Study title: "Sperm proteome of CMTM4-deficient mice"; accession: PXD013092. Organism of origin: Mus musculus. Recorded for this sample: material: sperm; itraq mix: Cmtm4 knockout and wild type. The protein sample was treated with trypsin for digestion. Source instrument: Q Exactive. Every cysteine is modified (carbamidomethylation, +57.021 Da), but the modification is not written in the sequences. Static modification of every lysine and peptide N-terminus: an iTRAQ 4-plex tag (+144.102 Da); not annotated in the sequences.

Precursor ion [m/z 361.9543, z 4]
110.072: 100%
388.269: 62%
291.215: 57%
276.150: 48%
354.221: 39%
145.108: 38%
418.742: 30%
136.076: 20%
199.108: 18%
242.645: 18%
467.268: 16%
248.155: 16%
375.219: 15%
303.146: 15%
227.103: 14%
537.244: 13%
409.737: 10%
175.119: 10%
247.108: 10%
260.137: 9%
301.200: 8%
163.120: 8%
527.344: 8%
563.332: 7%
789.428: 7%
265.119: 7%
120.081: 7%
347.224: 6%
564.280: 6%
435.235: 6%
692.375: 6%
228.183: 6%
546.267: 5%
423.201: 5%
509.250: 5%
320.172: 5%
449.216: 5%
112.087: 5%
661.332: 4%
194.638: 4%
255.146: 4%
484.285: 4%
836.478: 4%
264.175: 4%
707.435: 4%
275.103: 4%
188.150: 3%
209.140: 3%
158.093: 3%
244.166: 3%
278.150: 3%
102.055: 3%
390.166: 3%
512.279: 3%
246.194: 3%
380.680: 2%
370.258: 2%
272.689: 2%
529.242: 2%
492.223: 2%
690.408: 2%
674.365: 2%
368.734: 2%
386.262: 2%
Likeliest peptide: MVHPEYRPK
Match confidence: 99%
Mods: only the fixed ones; Calculated monoisotopic mass: 1443.7900 Da; Share of listed intensity explained: 74%; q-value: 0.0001; Specificity: one end was not made by the enzyme; Order not fixed by the main ion series: none
Annotation:
110.072: 100% [imm(H)]
388.269: 62% [y2]
291.215: 57% [y1]
276.150: 48% [b1]
354.221: 39% [y4(2+)]
145.108: 38% [whole tag]
418.742: 30% [y5(2+)]
136.076: 20% [imm(Y)]
199.108: 18% [int. PE-CO]
242.645: 18% [n/a]
467.268: 16% [y6(2+)]
248.155: 16% [a1]
375.219: 15% [b2]
303.146: 15% [n/a]
227.103: 14% [int. PE]
537.244: 13% [n/a]
409.737: 10% [y5-H2O(2+)]
175.119: 10% [n/a]
247.108: 10% [n/a]
260.137: 9% [n/a]
301.200: 8% [n/a]
163.120: 8% [n/a]
527.344: 8% [y3-NH3]
563.332: 7% [n/a]
789.428: 7% [n/a]
265.119: 7% [n/a]
120.081: 7% [n/a]
347.224: 6% [a2]
564.280: 6% [n/a]
435.235: 6% [n/a]
692.375: 6% [n/a]
228.183: 6% [n/a]
546.267: 5% [int. PEYR]
423.201: 5% [n/a]
509.250: 5% [n/a]
320.172: 5% [int. YR]
449.216: 5% [int. EYR]
112.087: 5% [imm(R-NH3)]
661.332: 4% [n/a]
194.638: 4% [y2(2+)]
255.146: 4% [n/a]
484.285: 4% [a3]
836.478: 4% [y5]
264.175: 4% [y3-NH3(2+)]
707.435: 4% [y4]
275.103: 4% [n/a]
188.150: 3% [n/a]
209.140: 3% [n/a]
158.093: 3% [n/a]
244.166: 3% [n/a]
278.150: 3% [n/a]
102.055: 3% [imm(E)]
390.166: 3% [int. PEY]
512.279: 3% [b3]
246.194: 3% [n/a]
380.680: 2% [n/a]
370.258: 2% [y2-H2O]
272.689: 2% [y3(2+)]
529.242: 2% [n/a]
492.223: 2% [n/a]
690.408: 2% [y4-NH3]
674.365: 2% [n/a]
368.734: 2% [n/a]
386.262: 2% [n/a]